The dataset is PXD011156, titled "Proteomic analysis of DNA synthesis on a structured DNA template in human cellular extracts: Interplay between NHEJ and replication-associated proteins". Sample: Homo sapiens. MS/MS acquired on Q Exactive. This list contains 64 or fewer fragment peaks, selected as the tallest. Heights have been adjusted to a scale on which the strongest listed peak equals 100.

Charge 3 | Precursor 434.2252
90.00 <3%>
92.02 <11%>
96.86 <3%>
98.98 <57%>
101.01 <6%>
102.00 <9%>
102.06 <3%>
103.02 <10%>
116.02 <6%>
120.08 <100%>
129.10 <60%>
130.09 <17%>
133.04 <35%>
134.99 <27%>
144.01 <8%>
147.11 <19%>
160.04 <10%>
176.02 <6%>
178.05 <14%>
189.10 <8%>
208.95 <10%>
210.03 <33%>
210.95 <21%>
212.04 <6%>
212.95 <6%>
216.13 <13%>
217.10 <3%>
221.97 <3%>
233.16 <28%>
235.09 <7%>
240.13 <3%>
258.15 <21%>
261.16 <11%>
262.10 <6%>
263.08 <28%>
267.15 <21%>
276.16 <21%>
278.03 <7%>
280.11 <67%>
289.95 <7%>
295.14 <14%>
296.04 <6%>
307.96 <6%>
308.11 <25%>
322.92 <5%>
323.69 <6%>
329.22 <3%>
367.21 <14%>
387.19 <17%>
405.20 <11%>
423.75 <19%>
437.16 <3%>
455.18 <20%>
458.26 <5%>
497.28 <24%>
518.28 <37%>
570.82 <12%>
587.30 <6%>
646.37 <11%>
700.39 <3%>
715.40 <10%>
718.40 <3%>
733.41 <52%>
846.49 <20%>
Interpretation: C[Carbamidomethyl]FFLSKIEEK
Match probability: 99%
Precursor mass error: +0.4 ppm
Explained intensity: 67%
Protein: DNA-dependent protein kinase catalytic subunit (PRKDC, P78527)
Location: 3187-3196
Observed mass: 1299.654 Da
Order not shown by the fragments: none
Assignments: E immonium at 102.06 | F immonium at 120.08 | y1-H2O at 129.10 | y1-NH3 at 130.09 | a1 at 133.04 | y1 at 147.11 | int SK at 216.13 | int FL-CO at 233.16 | y2-H2O at 258.15 | int FL at 261.16 | int FF-CO at 267.15 | y2 at 276.16 | a2 at 280.11 | int FF at 295.14 | b2 at 308.11 | y5²⁺ at 323.69 | int LSK at 329.22 | y6²⁺ at 367.21 | y3-H2O at 387.19 | y3 at 405.20 | y7²⁺ at 423.75 | b3-H2O at 437.16 | b3 at 455.18 | int SKIE at 458.26 | y8²⁺ at 497.28 | y4 at 518.28 | y9²⁺ at 570.82 | y5 at 646.37 | y6-H2O at 715.40 | y6 at 733.41 | y7 at 846.49